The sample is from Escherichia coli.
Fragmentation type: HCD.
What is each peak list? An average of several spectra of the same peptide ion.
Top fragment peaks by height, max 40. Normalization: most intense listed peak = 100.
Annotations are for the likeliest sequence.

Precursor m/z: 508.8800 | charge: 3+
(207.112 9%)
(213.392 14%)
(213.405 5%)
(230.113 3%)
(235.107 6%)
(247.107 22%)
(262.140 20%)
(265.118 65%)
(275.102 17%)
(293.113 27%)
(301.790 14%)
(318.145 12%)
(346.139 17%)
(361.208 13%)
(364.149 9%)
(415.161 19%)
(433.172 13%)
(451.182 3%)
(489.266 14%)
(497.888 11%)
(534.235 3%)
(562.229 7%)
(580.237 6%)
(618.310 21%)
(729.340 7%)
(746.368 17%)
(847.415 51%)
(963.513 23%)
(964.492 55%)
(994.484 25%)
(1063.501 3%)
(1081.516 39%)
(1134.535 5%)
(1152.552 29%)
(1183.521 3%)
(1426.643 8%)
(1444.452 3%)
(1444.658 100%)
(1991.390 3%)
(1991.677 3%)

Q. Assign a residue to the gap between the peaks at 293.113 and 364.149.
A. The gap equals 71.036 and corresponds to alanine (A), which has a residue mass of 71.037.

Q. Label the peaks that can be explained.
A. 262.14: y2, 361.21: y3, 489.27: y4, 618.31: y5, 746.37: y6, 847.42: y7, 994.48: y8, 293.11: b2, 364.15: b3, 729.34: y6-NH3, 1063.50: y9-H3PO4, 1134.54: y10-H3PO4, 275.10: b2-H2O, 346.14: b3-H2O, 433.17: b4-H3PO4, 580.24: b5-H3PO4, 265.12: a2, 207.11: int(YA-CO), 230.11: int(TQ), 235.11: int(YA)

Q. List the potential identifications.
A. EYAS[Phospho]FTQEQVDK (highly likely); EYASFT[Phospho]QEQVDK (less likely)
Same sequence; the site is what is uncertain.

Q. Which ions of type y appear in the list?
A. y2, y3, y4, y5, y6, y7 and y8.